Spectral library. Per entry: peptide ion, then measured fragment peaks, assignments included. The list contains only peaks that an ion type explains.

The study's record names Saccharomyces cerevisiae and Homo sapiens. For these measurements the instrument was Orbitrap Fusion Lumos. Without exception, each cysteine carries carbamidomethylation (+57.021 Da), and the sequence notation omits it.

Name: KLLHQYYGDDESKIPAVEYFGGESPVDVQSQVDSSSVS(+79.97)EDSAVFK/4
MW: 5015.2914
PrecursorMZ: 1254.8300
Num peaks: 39
294.180 75 y2+
312.154 25 PVD internal
393.249 27 y3+
551.319 26 y5+
666.344 23 y6+
789.381 40 b13++
845.923 100 b14++
864.408 35 y8-H3PO4+
929.969 17 b16++
962.385 57 y8+
963.478 26 y9-H3PO4+
979.503 39 b17++
1044.024 27 b18++
1050.508 38 y10-H3PO4+
1118.552 31 b9+
1125.555 41 b19++
1137.540 34 y11-H3PO4+
1148.485 38 y10+
1199.088 43 b20++
1224.573 35 y12-H3PO4+
1233.581 25 b10+
1235.519 32 y11+
1320.630 38 b23++
1322.556 39 y12+
1339.598 83 y13-H3PO4+
1355.141 23 b24-H2O++
1364.148 53 b24++
1364.649 99 b24++ iso1
1437.575 69 y13+
1449.673 17 b12+
1462.208 29 b26++
1519.718 32 b27++
1520.222 64 b27++ iso1
1536.644 30 y14+
1569.256 47 b28++
1633.283 23 b29++
1653.756 26 y16-H3PO4+
1690.841 27 b14+
1751.736 25 y16+
P(correct): 98%